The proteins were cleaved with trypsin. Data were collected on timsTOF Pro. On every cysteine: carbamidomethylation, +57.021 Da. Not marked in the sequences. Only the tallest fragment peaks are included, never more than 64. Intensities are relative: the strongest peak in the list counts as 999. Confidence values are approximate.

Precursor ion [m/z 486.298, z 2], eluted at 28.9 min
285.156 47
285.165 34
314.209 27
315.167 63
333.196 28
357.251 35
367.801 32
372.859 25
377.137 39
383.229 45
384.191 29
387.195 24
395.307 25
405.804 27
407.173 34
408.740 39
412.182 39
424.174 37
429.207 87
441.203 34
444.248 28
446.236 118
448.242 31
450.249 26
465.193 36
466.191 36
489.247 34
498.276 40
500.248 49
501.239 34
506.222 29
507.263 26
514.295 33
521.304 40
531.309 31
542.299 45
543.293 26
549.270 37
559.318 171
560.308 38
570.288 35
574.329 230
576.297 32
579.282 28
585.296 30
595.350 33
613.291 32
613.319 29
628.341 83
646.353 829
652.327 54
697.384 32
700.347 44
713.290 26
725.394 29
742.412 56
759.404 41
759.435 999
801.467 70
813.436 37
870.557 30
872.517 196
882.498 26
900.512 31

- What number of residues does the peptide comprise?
  Residues: 9.

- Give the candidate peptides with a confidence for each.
  VLLSLNNAK
Confidence: 99%

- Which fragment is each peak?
  314.21 -> internal LLS | 315.17 -> y3-NH3 | 429.21 -> y4-NH3 | 446.24 -> y4 | 542.30 -> y5-NH3 | 559.32 -> y5 | 628.34 -> y6-H2O | 646.35 -> y6 | 742.41 -> y7-NH3 | 759.44 -> y7 | 872.52 -> y8

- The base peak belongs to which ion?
  The ion observed at m/z 759.435 is y7. It represents the last 7 residues (LSLNNAK), charge 1+.

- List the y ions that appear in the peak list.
  y4, y5, y6, y7 and y8.

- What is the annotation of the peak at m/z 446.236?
  At m/z 446.236: y4, corresponding to the last 4 residues (NNAK), charge 1+.

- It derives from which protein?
  ABC transporter, periplasmic substrate-binding protein (BruAb2_0952, Q576V0), residues 263 to 271.